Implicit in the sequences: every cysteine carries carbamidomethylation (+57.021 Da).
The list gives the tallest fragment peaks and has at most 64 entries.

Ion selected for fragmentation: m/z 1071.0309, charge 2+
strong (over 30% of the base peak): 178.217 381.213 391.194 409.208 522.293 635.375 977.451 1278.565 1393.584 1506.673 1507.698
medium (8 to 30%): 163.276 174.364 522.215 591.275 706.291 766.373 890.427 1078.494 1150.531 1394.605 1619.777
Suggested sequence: [Gln->pyro-Glu]-QPTVLILDEATSALDAESER - almost certain
Elemental formula: C91H149N23O36
Calculated monoisotopic mass: 2140.0536 Da
Precursor error: -2.9 ppm
Matched intensity: 75%
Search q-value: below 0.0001
Protein: Mitochondrial potassium channel ATP-binding subunit (ABCB8, Q9NUT2)
Measured neutral mass: 2140.047 Da
Residues the ladder does not order: Q1-V4, E9-A10, A13-L14, A16-E17, S18-R20
Fragment matches:
381.21  a4
391.19  y3
409.21  b4
522.29  b5
591.28  y5
635.38  b6
706.29  y6
890.43  y8
977.45  y9
1078.49  y10
1278.57  y12
1393.58  y13
1506.67  y14
1619.78  y15

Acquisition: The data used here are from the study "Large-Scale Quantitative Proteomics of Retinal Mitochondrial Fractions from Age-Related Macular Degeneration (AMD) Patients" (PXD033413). Sample organism: Homo sapiens. Digestion protease: trypsin. The instrument used was Orbitrap Fusion Lumos.